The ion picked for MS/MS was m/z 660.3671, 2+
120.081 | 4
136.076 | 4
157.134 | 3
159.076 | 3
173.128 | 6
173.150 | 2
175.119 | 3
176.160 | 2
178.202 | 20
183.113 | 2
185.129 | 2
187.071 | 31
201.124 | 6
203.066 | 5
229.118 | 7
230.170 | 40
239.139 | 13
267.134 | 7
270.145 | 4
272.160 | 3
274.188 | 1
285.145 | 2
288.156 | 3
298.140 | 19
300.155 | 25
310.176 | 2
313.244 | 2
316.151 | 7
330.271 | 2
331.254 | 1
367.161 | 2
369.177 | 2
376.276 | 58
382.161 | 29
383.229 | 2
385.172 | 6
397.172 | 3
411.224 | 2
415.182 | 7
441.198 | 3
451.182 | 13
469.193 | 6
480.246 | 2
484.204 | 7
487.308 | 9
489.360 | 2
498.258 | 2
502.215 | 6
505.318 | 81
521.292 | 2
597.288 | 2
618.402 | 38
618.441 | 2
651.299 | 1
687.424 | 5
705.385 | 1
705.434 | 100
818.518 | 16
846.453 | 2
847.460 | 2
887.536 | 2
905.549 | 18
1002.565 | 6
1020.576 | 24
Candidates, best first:
#1 ALDDSIESIK[TMT6plex] - 0.75
Explained peaks:
157.134,a2
173.128,SI-28 internal
183.113,SI-18 internal
185.129,b2
201.124,SI internal
203.066,DS internal
229.118,LD internal
230.170,cleaved tag
272.160,a3
298.140,DSI-18 internal
300.155,b3
316.151,DSI internal
376.276,y1
397.172,b4-18
415.182,b4
484.204,b5-18
489.360,y2
502.215,b5
597.288,b6-18
687.424,y4-18
705.434,y4
818.518,y5
887.536,y6-18
905.549,y6
1002.565,y7-18
1020.576,y7

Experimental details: Sample from Mus musculus. Recorded for this sample: run type: fraction series; material: liver; genotype: Hlcs floxed; time: 24 h fasted; tmt mix: eGFP-injected control and iCre-injected Hlcs liver knockout; fraction: 19. The enzyme used for digestion was trypsin. Instrument used: Orbitrap Fusion Lumos. Fragmentation used: HCD.